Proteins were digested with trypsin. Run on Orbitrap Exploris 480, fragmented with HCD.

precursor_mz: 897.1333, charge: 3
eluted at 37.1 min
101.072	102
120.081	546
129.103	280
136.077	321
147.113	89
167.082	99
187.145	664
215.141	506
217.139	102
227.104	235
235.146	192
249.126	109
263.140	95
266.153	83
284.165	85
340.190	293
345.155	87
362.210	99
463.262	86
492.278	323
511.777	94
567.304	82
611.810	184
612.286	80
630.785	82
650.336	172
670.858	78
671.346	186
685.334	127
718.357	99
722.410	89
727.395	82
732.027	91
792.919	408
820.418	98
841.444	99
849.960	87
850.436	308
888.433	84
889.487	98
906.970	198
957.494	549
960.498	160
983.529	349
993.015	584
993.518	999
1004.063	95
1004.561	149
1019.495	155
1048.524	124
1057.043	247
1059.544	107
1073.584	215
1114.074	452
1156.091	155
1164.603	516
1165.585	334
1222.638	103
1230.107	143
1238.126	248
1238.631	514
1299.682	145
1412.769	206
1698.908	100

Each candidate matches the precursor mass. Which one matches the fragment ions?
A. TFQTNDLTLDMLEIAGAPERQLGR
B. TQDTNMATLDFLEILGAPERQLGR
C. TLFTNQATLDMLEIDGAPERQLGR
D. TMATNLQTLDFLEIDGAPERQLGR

Option C.

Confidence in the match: very high
Fragment annotation: 101.072 imm(Q), 120.081 imm(F), 187.145 a(2), 215.141 b(2), 227.104 internal PE, 249.126 internal FT, 362.210 b(3), 463.262 b(4), 492.278 y(9)²⁺, 670.858 y(12)²⁺, 727.395 y(13)²⁺, 792.919 y(14)²⁺, 850.436 y(15)²⁺, 906.970 y(16)²⁺, 957.494 y(17)²⁺, 983.529 y(9), 993.015 y(18)²⁺, 993.518 y(18)²⁺ M+1, 1048.524 y(19)-NH3²⁺, 1057.043 y(19)²⁺, 1114.074 y(20)²⁺, 1156.091 y(21)-NH3²⁺, 1164.603 y(21)²⁺, 1238.126 y(22)²⁺, 1238.631 y(22)²⁺ M+1